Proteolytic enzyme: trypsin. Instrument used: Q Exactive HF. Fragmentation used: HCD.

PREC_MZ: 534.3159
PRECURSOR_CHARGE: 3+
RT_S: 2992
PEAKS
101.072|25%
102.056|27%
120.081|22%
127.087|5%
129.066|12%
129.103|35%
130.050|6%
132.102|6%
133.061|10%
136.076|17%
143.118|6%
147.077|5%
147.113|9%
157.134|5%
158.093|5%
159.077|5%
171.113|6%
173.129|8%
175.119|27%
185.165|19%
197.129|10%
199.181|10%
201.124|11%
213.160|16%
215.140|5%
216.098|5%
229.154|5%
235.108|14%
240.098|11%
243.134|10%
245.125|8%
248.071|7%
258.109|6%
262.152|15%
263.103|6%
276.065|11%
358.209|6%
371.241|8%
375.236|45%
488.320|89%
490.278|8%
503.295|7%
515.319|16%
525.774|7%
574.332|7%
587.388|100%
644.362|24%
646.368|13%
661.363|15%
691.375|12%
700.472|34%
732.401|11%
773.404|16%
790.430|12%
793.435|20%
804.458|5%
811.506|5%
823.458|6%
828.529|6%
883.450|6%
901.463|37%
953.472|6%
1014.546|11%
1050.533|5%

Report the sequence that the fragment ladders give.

Taking the precursor at m/z 534.3159 with its charge of 3+, we get a neutral mass of 1599.926 Da.

y ladder, read from the C-terminal end, beginning with water plus a proton (19.018):
y1 175.119: +156.101 = R
y2 262.152: +87.033 = S
y3 375.236: +113.084 = L/I
y4 488.320: +113.084 = L/I
y5 587.388: +99.068 = V
y6 700.472: +113.084 = L/I
y7 828.529: +128.057 = Q
Whole peptide (MH+) minus the last y ion: 772.40 = residues not identified by this step

The b series goes from the N-terminus, and its starting value is a proton (1.007):
b(n) 515.319: +514.312 = residues not identified by this step
b(n) 644.362: +129.043 = E
b(n) 773.404: +129.042 = E
b(n) 901.463: +128.059 = Q
b(n) 1014.546: +113.083 = L/I

So far the sequence reads <514.312>EEQLVLLSR, with masses in place of the unread parts. L = Leu or Ile.

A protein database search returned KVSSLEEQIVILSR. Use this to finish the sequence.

514.312: KVSSL, 514.311 by calculation
Whole peptide: calculated 1599.920 Da, measured 1599.926.

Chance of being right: 99%
Fragment assignments: {"immonium Q": 101.07, "immonium E": 102.06, "y1-NH3": 158.09, "SL-CO internal": 173.13, "y1": 175.12, "IV-CO internal": 185.17, "SL internal": 201.12, "IV internal": 213.16, "LE-CO internal": 215.14, "EQ-H2O internal": 240.10, "LE internal": 243.13, "y2-NH3": 245.13, "EQ internal": 258.11, "y2": 262.15, "y3-NH3": 358.21, "y3": 375.24, "y4": 488.32, "b5": 515.32, "y5": 587.39, "b6": 644.36, "y6": 700.47, "b7": 773.40, "y7-NH3": 811.51, "y7": 828.53, "b8-H2O": 883.45, "b8": 901.46, "b9": 1014.55}